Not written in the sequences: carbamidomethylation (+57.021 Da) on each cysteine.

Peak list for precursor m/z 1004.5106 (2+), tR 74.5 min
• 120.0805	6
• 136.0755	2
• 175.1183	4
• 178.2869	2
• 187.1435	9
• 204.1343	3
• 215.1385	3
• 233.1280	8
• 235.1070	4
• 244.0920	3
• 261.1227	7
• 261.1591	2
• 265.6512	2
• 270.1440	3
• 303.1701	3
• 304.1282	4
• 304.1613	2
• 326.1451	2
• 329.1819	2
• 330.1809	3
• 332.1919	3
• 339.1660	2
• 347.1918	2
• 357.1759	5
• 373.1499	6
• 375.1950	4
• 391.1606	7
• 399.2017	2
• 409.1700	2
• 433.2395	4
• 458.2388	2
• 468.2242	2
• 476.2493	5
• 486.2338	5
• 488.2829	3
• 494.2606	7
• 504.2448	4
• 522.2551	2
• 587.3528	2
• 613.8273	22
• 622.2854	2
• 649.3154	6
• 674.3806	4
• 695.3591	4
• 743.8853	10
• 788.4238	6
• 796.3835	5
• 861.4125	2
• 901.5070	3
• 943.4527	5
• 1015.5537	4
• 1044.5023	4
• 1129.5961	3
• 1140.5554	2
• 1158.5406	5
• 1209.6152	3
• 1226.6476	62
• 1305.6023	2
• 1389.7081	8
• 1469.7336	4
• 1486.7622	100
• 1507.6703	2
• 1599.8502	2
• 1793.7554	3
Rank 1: FSSSLPYPNNLNSVLAER [0.99]
Chemical formula: C89H138N24O29
Calculated mass: 2007.0062 Da
Precursor error: +0.2 ppm
Backbone bonds with an ion: 15 of 17
Organism: Homo sapiens
Residues the ladder does not order: F1-S2
Annotation: immonium F = 120.08; immonium Y = 136.08; y1 = 175.12; PY-CO internal = 233.13; b2 = 235.11; PY internal = 261.12; b3-H2O = 304.13; y2 = 304.16; PNN internal = 326.15; y3 = 375.20; b4-H2O = 391.16; b4 = 409.17; y4 = 488.28; a5 = 494.26; b5-H2O = 504.24; b5 = 522.26; y5 = 587.35; y11++ = 613.83; y6 = 674.38; y12++ = 695.36; y13++ = 743.89; y7 = 788.42; b8-H2O = 861.41; y8 = 901.51; y9 = 1015.55; y10 = 1129.60; y11-NH3 = 1209.62; y11 = 1226.65; y12 = 1389.71; y13-NH3 = 1469.73; y13 = 1486.76; y14 = 1599.85

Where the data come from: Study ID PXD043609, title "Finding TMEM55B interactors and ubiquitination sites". Sample from Homo sapiens. Sample details: strain: U2OS; material: cells; genotype: overexpression of TMEM55B-GFP; extract: GFP immunoprecipitation, gel bands. The peptides result from digestion with trypsin. Mass spectrometer: Orbitrap Fusion Lumos. Fragmentation method: HCD.